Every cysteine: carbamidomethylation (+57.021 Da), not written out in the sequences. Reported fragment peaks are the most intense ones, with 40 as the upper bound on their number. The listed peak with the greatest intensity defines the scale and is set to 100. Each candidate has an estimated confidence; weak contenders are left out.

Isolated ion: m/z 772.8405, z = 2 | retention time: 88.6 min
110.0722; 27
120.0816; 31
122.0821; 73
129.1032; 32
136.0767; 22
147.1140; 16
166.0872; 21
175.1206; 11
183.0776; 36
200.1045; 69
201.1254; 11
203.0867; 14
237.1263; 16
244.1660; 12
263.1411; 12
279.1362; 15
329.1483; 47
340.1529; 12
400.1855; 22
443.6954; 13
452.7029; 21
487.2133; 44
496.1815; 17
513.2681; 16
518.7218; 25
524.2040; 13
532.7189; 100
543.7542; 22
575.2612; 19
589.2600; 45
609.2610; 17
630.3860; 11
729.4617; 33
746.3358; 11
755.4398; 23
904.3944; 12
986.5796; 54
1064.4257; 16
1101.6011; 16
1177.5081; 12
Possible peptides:
#1 DNHEIHSACLMAF (confident, 99%)
PTMs: only the fixed ones; Elemental formula: C65H97N19O21S2; Calculated monoisotopic mass: 1543.6548 Da; Intensity explained: 36%; Observed mass: 1543.666 Da; Specificity: one end was not made by the enzyme; Residues whose order the peaks leave open: D1-E4, S7-A8
Fragment ions:
  110.0722 H immonium
  120.0816 F immonium
  166.0872 y1
  237.1263 y2
  443.6954 b8-H2O^2+
  452.7029 b8^2+
  496.1815 b4
  524.2040 b9-NH3^2+
  532.7189 b9^2+
  589.2600 b10^2+
  609.2610 b5
  746.3358 b6
  904.3944 b8
  1064.4257 b9
  1177.5081 b10

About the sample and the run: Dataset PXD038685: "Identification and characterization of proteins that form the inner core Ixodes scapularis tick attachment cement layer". Species in the dataset: Ixodes scapularis and Oryctolagus cuniculus. Sample details: extract: urea protein extract, trypsin digest. The digestion used trypsin. The peptides were measured on Q Exactive HF.